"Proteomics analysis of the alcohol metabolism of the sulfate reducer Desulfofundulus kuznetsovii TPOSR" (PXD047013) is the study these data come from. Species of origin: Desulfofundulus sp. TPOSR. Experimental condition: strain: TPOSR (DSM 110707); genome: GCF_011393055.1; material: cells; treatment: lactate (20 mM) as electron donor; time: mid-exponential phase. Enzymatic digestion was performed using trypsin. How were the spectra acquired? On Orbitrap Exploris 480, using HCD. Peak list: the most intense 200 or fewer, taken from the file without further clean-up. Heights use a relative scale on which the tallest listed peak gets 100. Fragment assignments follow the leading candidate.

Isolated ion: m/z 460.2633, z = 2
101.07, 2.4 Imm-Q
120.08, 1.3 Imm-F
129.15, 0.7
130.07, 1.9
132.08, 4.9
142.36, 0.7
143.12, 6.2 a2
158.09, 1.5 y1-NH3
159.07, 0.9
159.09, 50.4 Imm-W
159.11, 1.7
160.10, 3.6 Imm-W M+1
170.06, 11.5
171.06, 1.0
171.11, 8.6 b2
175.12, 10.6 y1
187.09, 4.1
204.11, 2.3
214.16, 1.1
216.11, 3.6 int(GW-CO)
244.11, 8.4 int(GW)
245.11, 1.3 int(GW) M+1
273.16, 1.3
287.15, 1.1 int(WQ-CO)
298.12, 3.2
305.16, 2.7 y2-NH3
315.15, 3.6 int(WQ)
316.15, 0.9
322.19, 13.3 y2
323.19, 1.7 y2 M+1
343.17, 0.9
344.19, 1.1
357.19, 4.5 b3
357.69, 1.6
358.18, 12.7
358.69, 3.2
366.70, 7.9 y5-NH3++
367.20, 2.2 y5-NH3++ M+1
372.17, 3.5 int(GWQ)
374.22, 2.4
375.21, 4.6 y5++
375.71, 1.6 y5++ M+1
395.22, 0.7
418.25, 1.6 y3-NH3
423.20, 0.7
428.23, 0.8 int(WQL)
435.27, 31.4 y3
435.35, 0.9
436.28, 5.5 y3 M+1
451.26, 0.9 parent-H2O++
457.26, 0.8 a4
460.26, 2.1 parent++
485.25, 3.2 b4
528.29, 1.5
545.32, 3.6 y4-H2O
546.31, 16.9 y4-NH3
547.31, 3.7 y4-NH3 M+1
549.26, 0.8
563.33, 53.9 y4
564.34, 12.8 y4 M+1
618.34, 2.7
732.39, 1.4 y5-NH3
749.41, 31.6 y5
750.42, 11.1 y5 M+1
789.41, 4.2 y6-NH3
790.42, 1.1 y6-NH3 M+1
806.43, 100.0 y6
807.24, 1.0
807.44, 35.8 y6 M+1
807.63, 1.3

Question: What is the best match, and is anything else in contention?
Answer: LGWQLFR 0.99

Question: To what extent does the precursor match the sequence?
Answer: Theory gives m/z 460.2611; the error is then +4.9 ppm.

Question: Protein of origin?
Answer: Heterodisulfide reductase subunit C (SAMN02745219_00998, A0A1M6DTW5, Desulfofundulus thermosubterraneus), residues 156 to 162.

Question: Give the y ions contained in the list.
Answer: y1, y2, y3, y4, y5 and y6.

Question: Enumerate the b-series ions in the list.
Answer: b2, b3 and b4.